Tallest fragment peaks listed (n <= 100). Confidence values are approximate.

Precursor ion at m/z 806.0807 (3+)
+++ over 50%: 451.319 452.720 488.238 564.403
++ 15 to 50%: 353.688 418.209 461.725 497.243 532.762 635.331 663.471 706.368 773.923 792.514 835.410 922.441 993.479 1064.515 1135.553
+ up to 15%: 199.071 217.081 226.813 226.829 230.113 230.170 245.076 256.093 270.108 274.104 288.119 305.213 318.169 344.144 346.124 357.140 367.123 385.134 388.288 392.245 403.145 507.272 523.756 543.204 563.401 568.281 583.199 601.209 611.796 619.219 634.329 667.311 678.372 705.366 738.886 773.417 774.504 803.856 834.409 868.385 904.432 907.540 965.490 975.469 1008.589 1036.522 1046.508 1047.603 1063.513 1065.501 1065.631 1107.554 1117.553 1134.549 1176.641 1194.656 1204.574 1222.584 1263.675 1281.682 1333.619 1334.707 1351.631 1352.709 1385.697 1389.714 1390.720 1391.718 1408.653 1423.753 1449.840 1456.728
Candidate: (tmtpro)-SDQAESAAASEGTDEVLK(tmtpro), near certain
Chemical formula: C88[13C]14H168N22[15N]4O40
Calculated monoisotopic mass: 2415.2262 Da
Precursor mass error: -2.5 ppm
Share of listed intensity explained: 61%
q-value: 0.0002
Taxon: Bdellovibrio bacteriovorus
Measured neutral mass: 2415.220 Da
Labelled peaks:
* 199.071 = internal-ES-H2O
* 217.081 = internal-ES
* 230.113 = internal-SAA
* 245.076 = internal-DE
* 256.093 = internal-SEG-H2O
* 270.108 = internal-AES-H2O
* 274.104 = internal-SEG
* 288.119 = internal-AES
* 305.213 = intact tag
* 344.144 = internal-DEV
* 346.124 = internal-TDE
* 392.245 = b1
* 403.145 = internal-EGTD
* 451.319 = y1
* 507.272 = b2
* 564.403 = y2
* 635.331 = b3
* 663.471 = y3
* 678.372 = a4
* 706.368 = b4
* 774.504 = y4-H2O
* 792.514 = y4
* 835.410 = b5
* 904.432 = b6-H2O
* 907.540 = y5
* 922.441 = b6
* 965.490 = a7
* 975.469 = b7-H2O
* 993.479 = b7
* 1008.589 = y6
* 1036.522 = a8
* 1046.508 = b8-H2O
* 1047.603 = y7-H2O
* 1064.515 = b8
* 1107.554 = a9
* 1117.553 = b9-H2O
* 1135.553 = b9
* 1176.641 = y8-H2O
* 1194.656 = y8
* 1204.574 = b10-H2O
* 1222.584 = b10
* 1263.675 = y9-H2O
* 1281.682 = y9
* 1333.619 = b11-H2O
* 1334.707 = y10-H2O
* 1351.631 = b11
* 1352.709 = y10
* 1408.653 = b12
* 1423.753 = y11

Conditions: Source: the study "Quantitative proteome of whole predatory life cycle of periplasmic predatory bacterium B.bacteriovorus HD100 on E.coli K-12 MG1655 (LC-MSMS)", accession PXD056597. This one is from Bdellovibrio bacteriovorus HD100. Sample conditions: strain: HD100 and K-12 MG1655; material: cell pellet; genotype: wild type; medium: Ca/HEPES buffer. The proteins had been digested by trypsin. Analysis was carried out on Orbitrap Fusion Lumos.